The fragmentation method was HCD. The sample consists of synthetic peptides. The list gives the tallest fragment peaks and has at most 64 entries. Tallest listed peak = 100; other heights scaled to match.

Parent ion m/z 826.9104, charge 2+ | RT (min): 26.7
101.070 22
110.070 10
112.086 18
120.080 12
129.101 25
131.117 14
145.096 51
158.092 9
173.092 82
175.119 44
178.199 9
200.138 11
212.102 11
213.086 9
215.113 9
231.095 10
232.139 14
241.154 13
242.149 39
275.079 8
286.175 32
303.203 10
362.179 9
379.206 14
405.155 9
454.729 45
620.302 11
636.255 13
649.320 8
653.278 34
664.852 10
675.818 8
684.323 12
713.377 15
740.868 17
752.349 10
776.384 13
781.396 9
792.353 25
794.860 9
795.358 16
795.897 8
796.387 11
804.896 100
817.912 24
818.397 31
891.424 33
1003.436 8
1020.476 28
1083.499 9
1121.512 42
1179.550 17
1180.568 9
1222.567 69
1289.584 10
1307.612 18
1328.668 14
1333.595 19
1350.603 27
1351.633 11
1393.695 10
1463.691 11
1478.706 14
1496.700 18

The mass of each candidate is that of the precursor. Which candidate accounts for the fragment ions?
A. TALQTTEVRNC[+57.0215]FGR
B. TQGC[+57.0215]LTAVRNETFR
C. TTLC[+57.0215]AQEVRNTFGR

Choice A, TALQTTEVRNC[+57.0215]FGR. Matched fragment ions of the b and y series: 12 for A, 3 for B and 5 for C.

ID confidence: 99%
Peak annotations: 175.119 [y1 +R], 232.139 [y2 +G], 379.206 [y3 +F], 653.278 [y5 +NC[+57.0215]], 454.729 [y7^2 +VR], 620.302 [y10^2 +TTE], 684.323 [y11^2 +Q], 740.868 [y12^2 +L], 776.384 [y13^2 +A], 173.092 [b2 +TA], 286.175 [b3 +L], 1478.706 [b13], 158.092 [y1-NH3], 215.113 [y2-NH3], 362.179 [y3-NH3], 636.255 [y5-NH3], 792.353 [y6-NH3], 891.424 [y7-NH3], 1020.476 [y8-NH3], 1121.512 [y9-NH3], 1222.567 [y10-NH3], 1350.603 [y11-NH3], 675.818 [y11-NH3^2], 1463.691 [y12-NH3], 145.096 [a2], 817.912 [precursor-H2O^2], 818.397 [precursor-NH3^2], 213.086 [internal TE-H2O], 231.095 [internal TE], 242.149 [internal LQ], 275.079 [internal NC[+57.0215]], 101.070 [immonium Q], 112.086 [immonium R-NH3], 120.080 [immonium F]